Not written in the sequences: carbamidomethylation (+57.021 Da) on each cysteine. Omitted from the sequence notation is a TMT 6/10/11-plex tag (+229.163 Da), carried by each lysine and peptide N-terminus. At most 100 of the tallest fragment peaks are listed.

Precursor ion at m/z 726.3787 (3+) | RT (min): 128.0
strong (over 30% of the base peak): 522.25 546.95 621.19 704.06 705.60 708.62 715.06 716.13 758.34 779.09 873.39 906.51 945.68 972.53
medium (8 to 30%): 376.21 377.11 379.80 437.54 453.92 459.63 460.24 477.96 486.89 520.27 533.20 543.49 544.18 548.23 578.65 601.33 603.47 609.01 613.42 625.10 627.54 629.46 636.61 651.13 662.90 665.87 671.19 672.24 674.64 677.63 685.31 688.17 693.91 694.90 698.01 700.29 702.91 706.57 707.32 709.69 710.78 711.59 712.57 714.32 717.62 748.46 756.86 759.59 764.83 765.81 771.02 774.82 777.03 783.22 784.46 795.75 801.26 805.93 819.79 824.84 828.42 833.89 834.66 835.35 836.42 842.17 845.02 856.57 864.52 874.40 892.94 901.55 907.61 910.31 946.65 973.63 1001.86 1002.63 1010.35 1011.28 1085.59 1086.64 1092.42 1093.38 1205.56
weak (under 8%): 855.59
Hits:
1) NSLCMAWLVDHVYAIR (confident, 99%)
Mods: only the fixed ones
Formula: C95[13C]4H154N25[15N]O25S2
Calculated monoisotopic mass: 2176.1124 Da
Explained intensity: 36%
Bonds covered: 10 of 15
Observed mass: 2176.114 Da
Cleavage: one end was not made by the enzyme
Residues whose order the peaks leave open: N1-L3, C4-M5, Y13-A14, I15-R16
Peak assignments: {"y8(2+)": 486.89, "y4": 522.25, "y9(2+)": 543.49, "b3": 544.18, "b8(2+)": 603.47, "y5": 621.19, "y6": 758.34, "b11(2+)": 779.09, "b12(2+)": 828.42, "b5": 835.35, "b5 iso1": 836.42, "y7-H2O": 855.59, "y7": 873.39, "y7 iso1": 874.40, "b6": 906.51, "b6 iso1": 907.61, "b14(2+)": 945.68, "y8": 972.53, "y8 iso1": 973.63, "y9": 1085.59, "y9 iso1": 1086.64, "b7": 1092.42, "b8": 1205.56}

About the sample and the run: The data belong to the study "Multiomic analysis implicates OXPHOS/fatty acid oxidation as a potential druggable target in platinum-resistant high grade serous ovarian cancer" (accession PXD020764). Origin (species): Homo sapiens. Sample details: material: cells; health: high grade serous ovarian cancer; extract: acetyl-lysine peptide enrichment (acetylome); multiplexed conditions: cell line pairs (platinum-sensitive and resistant), carboplatin 8 h, 24 h or vehicle, plus bridge channel. Enzyme used for proteolysis: trypsin. Mass spectrometer: Orbitrap Fusion. Fragmentation method: CID. The fragment scans are low resolution (about ±0.5 m/z).